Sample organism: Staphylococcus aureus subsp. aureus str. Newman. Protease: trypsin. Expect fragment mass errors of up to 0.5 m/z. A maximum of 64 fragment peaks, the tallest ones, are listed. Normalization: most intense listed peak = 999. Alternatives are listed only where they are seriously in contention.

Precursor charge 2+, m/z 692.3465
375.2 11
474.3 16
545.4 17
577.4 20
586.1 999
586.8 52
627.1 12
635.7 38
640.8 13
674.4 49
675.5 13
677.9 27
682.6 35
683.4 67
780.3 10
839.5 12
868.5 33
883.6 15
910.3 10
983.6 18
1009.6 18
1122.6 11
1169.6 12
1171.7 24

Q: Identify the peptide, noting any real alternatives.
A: LTGEDGEHAVLSR
Estimated confidence: near certain, 99%

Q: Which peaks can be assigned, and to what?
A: 474.3 [y4], 635.7 [y12²⁺], 674.4 [a7], 682.6 [y6], 683.4 [precursor-H2O²⁺], 868.5 [y8], 1009.6 [b10], 1122.6 [b11]

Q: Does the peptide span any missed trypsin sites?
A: None present.